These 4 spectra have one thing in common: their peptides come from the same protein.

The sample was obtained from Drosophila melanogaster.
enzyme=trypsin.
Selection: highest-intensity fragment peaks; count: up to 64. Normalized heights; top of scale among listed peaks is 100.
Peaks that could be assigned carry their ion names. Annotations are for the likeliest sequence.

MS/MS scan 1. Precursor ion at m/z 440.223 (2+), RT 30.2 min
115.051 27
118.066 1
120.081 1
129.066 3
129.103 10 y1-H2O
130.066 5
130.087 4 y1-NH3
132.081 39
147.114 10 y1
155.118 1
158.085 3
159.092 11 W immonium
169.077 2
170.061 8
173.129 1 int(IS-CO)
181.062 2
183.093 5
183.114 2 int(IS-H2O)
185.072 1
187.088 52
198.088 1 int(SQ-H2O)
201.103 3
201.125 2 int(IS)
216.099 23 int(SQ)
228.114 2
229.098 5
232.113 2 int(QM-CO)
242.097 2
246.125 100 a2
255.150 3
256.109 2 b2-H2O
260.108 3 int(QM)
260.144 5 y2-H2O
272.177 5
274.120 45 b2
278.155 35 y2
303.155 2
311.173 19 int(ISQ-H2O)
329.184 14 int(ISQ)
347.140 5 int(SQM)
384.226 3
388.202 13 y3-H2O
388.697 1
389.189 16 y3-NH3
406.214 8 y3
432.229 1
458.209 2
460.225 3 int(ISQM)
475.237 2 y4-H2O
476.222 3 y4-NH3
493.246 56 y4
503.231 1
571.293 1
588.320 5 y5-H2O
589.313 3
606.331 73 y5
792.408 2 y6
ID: SWISQMK
ID confidence: very high, 99%

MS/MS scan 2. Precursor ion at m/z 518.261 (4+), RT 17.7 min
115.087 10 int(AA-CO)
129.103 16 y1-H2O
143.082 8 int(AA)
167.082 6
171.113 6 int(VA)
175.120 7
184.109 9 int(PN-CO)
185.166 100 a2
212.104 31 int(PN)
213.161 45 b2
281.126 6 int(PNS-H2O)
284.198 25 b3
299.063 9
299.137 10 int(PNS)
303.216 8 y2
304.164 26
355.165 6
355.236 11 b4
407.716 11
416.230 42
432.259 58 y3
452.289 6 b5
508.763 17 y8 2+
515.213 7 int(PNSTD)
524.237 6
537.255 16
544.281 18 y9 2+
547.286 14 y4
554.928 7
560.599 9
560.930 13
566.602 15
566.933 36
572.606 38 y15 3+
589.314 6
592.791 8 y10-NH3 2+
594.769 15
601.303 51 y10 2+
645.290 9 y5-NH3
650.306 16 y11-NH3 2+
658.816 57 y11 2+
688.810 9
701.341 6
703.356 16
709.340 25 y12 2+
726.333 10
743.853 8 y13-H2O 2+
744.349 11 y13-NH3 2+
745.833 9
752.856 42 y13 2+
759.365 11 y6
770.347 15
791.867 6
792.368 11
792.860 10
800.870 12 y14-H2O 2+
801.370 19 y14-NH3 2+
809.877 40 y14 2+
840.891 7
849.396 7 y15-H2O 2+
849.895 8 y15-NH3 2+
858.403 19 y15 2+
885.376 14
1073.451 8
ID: LVAAPNSTDNATRPDDERK
ID confidence: very high, 99%

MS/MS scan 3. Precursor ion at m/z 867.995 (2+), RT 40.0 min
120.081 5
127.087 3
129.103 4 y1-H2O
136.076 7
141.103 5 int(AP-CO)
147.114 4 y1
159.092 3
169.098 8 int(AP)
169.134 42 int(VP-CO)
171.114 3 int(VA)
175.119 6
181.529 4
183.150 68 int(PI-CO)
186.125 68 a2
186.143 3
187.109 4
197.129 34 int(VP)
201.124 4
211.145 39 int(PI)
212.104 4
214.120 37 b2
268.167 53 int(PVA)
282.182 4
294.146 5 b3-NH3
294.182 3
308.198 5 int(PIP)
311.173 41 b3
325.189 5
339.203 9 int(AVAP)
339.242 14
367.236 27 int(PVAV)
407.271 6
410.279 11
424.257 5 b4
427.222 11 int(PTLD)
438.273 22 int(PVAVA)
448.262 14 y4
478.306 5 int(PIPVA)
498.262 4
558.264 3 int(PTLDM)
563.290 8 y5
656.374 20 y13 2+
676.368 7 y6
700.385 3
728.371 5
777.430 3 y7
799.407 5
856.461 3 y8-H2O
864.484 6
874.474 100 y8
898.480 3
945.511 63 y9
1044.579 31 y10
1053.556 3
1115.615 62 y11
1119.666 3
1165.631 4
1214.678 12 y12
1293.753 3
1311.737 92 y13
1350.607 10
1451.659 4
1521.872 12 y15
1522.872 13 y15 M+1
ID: NVPIPVAVAPTLDMGLK
ID confidence: very high, 99%

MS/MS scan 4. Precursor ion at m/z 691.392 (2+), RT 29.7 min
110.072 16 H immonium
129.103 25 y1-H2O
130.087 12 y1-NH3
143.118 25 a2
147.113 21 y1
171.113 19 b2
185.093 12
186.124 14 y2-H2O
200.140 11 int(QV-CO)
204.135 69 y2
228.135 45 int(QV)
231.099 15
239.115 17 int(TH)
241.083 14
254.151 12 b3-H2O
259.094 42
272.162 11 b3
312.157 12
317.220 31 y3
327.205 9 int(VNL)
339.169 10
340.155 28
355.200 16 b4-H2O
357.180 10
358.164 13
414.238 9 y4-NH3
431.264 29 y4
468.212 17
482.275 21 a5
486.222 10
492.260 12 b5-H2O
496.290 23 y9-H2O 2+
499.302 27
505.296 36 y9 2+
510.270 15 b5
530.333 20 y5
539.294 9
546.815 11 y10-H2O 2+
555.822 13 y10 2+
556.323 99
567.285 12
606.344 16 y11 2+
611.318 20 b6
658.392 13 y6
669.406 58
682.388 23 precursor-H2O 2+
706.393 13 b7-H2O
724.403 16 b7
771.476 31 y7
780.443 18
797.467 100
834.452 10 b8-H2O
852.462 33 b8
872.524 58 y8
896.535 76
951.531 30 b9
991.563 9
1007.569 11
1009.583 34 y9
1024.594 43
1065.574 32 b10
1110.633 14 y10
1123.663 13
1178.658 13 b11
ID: GLTTHTLQVNLGK
ID confidence: very high, 99%

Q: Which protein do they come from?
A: Osiris 23 (Osi23, Q9VA75).

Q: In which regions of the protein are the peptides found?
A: SWISQMK (30-36), LVAAPNSTDNATRPDDERK (83-101), GLTTHTLQVNLGK (119-131), NVPIPVAVAPTLDMGLK (239-255).

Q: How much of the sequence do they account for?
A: The protein has 255 residues and they cover 56 of them (22%).